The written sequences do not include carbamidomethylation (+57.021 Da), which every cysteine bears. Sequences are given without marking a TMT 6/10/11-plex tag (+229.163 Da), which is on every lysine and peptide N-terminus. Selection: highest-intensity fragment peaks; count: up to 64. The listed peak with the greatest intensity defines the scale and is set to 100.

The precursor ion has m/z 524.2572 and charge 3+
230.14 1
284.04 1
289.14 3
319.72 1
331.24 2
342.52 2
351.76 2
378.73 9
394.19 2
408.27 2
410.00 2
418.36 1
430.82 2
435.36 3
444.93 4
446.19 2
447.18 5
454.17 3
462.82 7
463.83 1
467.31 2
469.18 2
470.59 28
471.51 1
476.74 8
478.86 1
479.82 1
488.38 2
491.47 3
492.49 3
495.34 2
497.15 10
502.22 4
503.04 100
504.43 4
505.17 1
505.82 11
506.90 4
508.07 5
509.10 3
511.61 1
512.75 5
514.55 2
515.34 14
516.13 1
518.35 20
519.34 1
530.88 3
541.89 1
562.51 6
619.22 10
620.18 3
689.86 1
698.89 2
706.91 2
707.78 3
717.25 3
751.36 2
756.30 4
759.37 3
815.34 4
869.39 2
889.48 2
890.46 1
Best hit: SHTM[+15.9949]LHGDGTNR (very high)
Modifications: oxidation on M4 | Formula: C60[13C]4H104N21[15N]O22S | Monoisotopic mass: 1569.7521 Da | Cleavages seen: 5 of 11 | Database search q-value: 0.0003 | Taxon: Rattus norvegicus | Observed mass: 1569.750 Da
Matched peaks:
230.14 1 ?
284.04 1 ?
289.14 3 ?
319.72 1 ?
331.24 2 ?
342.52 2 ?
351.76 2 b4^2
378.73 9 y7^2
394.19 2 ?
408.27 2 b5^2
410.00 2 ?
418.36 1 ?
430.82 2 ?
435.36 3 y8^2
444.93 4 ?
446.19 2 ?
447.18 5 y4
454.17 3 b2
462.82 7 ?
463.83 1 ?
467.31 2 ?
469.18 2 ?
470.59 28 ?
471.51 1 ?
476.74 8 b6^2
478.86 1 ?
479.82 1 ?
488.38 2 ?
491.47 3 ?
492.49 3 ?
495.34 2 ?
497.15 10 ?
502.22 4 ?
503.04 100 ?
504.43 4 ?
505.17 1 ?
505.82 11 ?
506.90 4 ?
508.07 5 ?
509.10 3 ?
511.61 1 ?
512.75 5 ?
514.55 2 ?
515.34 14 ?
516.13 1 ?
518.35 20 precursor-18^3
519.34 1 ?
530.88 3 ?
541.89 1 ?
562.51 6 ?
619.22 10 y6
620.18 3 y6+i
689.86 1 ?
698.89 2 ?
706.91 2 ?
707.78 3 ?
717.25 3 ?
751.36 2 ?
756.30 4 y7
759.37 3 ?
815.34 4 b5
869.39 2 y8
889.48 2 ?
890.46 1 ?

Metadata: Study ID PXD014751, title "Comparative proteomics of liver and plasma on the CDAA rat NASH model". Organism of origin: Rattus norvegicus. Experimental condition: strain: Han Wistar (RjHan:WI); time: 12 weeks on diet; diet: CDAA and CSAA animals mixed in one TMT plex. The enzyme used for digestion was trypsin. Setup: Orbitrap Fusion Lumos, CID. Fragment tolerance: 0.5 m/z.